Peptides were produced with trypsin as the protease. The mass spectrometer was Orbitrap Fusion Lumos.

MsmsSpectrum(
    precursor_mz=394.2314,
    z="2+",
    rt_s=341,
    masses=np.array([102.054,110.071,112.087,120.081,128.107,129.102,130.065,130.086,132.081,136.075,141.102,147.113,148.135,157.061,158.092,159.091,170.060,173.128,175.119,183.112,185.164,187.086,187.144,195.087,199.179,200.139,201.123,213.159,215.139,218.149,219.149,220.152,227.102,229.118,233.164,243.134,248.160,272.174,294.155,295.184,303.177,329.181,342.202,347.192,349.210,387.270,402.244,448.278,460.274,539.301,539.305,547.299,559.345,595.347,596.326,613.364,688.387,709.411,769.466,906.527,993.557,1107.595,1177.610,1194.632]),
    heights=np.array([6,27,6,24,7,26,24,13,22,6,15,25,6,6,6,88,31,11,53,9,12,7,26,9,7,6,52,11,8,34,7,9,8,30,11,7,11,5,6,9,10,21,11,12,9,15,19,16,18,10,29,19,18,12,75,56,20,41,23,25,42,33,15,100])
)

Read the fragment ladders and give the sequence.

The precursor ion (m/z 394.2314, charge 2+) has a neutral mass of 786.448 Da.

Starting from water plus a proton (19.018), the y series reads from the C-terminus:
y1 147.113: +128.095 = K
y2 218.149: +71.036 = A
y3 347.192: +129.043 = E
y4 460.274: +113.082 = L/I
y5 559.345: +99.071 = V
y6 688.387: +129.042 = E
Between the last y ion and the whole peptide (MH+): 99.07 = V

Match = VEVLEAK, mass (calc.) = 786.449 Da. The ladders do not distinguish L from I.

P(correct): 99%
Identified fragments: {"a2": 201.123, "y2": 218.149, "b2": 229.118, "y1-H2O": 129.102, "y1": 147.113, "y3-H2O": 329.181, "y6": 688.387, "y5": 559.345, "y4": 460.274, "y1-NH3": 130.086, "y3": 347.192, "Imm-E": 102.054, "y2-H2O": 200.139}